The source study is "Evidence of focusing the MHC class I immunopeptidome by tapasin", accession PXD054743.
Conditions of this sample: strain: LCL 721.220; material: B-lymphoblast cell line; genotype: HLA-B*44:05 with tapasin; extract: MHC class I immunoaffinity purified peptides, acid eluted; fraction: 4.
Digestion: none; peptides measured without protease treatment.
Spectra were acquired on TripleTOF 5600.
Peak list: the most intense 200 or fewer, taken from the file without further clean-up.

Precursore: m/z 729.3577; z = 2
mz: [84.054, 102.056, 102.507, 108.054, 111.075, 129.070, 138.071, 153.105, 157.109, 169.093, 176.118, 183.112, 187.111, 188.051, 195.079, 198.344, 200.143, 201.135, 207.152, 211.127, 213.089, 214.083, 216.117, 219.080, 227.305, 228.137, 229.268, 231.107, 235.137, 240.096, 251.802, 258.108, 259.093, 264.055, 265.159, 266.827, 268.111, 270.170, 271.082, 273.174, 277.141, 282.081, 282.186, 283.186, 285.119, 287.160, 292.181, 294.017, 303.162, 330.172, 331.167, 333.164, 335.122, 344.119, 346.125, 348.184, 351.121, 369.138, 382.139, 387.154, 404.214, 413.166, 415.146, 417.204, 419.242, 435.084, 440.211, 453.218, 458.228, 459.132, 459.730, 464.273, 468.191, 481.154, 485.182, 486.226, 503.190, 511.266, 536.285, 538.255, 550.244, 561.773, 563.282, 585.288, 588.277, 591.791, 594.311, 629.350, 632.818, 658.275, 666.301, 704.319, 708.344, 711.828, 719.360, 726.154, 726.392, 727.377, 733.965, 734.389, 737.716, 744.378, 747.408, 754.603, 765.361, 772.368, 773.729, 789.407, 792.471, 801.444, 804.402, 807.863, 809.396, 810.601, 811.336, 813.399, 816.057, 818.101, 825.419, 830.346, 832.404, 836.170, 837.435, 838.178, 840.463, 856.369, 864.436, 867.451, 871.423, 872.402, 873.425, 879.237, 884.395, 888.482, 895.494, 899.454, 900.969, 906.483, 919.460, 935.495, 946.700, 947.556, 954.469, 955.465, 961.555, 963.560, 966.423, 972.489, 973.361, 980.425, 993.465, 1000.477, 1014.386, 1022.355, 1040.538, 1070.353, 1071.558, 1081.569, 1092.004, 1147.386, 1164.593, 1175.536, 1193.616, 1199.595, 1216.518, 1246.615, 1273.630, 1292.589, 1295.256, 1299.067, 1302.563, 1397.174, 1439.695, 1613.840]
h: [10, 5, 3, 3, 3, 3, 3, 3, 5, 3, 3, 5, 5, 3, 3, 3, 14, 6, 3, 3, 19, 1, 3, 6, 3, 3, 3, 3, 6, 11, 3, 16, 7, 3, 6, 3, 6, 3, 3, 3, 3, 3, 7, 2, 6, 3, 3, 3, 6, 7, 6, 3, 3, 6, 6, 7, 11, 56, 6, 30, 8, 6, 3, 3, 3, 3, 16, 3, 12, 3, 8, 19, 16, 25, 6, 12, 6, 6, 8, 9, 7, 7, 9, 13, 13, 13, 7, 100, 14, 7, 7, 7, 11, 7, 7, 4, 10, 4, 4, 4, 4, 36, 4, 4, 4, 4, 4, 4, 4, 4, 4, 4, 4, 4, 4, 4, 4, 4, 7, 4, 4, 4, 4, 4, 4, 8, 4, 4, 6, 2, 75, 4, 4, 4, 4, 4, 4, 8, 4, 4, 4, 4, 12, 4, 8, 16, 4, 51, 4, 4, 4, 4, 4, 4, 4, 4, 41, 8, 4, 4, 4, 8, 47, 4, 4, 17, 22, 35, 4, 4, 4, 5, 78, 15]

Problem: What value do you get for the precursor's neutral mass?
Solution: 1456.701 Da, which is the difference m/z − 1.00728 multiplied by 2.

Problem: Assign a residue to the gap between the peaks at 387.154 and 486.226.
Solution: The gap comes to 99.072. The residue that fits is valine (V), residue mass 99.068.

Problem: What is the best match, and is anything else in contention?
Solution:
1) EEQVVEDHRAVF - near certain

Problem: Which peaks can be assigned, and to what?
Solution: 265.16 is y2+, 629.35 is y5+, 744.38 is y6+, 873.43 is y7+, 972.49 is y8+, 1071.56 is y9+, 536.29 is y9++, 1199.60 is y10+, 259.09 is b2+, 387.15 is b3+, 486.23 is b4+, 585.29 is b5+, 966.42 is b8+, 561.77 is b9++, 954.47 is y8-H2O+, 591.79 is y10-NH3++, 369.14 is b3-H2O+, 811.34 is b7-H2O+, 1175.54 is b10-H2O+, 588.28 is b10-H2O++, 102.06 is a1+, 458.23 is a4+, 382.14 is int. EDH, 464.27 is int. HRAV, 955.47 is y8-H2O+ isotope

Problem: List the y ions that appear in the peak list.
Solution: y2, y5, y6, y7, y8, y9 and y10.

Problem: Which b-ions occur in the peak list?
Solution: b2, b3, b4, b5, b8 and b9.

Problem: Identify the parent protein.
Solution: Kinesin-like protein KIF2A (KIF2A, O00139), residues 621 to 632.